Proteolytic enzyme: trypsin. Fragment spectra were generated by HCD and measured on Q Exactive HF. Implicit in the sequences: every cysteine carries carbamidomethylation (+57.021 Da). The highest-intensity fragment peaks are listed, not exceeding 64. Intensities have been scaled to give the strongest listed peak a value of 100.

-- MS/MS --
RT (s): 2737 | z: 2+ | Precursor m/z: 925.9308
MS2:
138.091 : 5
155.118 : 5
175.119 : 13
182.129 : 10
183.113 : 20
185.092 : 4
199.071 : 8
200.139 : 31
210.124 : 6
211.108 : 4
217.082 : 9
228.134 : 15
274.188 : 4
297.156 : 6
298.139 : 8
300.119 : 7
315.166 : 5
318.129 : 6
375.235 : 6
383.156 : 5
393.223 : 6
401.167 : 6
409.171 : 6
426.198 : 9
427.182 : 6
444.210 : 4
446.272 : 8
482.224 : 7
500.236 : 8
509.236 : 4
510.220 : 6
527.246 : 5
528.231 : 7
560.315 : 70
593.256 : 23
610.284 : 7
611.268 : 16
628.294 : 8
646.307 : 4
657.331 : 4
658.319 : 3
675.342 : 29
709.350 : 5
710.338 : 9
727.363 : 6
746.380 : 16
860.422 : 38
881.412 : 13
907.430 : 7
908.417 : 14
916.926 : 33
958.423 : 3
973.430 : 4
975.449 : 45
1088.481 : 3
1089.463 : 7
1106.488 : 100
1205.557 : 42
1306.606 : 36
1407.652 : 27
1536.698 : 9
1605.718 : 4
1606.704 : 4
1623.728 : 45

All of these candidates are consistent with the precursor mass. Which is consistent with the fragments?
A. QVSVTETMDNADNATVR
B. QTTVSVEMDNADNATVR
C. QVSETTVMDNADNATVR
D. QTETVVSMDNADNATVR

Select C (QVSETTVMDNADNATVR). For the b and y ions, the match counts are 14 for A, 10 for B, 19 for C and 10 for D.

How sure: 0.99
Peak labels:
175.12,y1
199.07,int. SE-H2O
200.14,a2
210.12,b2-H2O
211.11,b2-NH3
217.08,int. SE
228.13,b2
274.19,y2
297.16,b3-H2O
298.14,b3-NH3
300.12,int. SET-H2O
315.17,b3
318.13,int. SET
375.24,y3
426.20,b4-H2O
427.18,b4-NH3
444.21,b4
446.27,y4
527.25,b5-H2O
528.23,b5-NH3
560.32,y5
628.29,b6-H2O
646.31,b6
657.33,y6-H2O
658.32,y6-NH3
675.34,y6
727.36,b7-H2O
746.38,y7
860.42,y8
916.93,precursor-H2O^2+
958.42,y9-NH3
973.43,b9-H2O
975.45,y9
1088.48,y10-H2O
1089.46,y10-NH3
1106.49,y10
1205.56,y11
1306.61,y12
1407.65,y13
1536.70,y14
1605.72,y15-H2O
1606.70,y15-NH3
1623.73,y15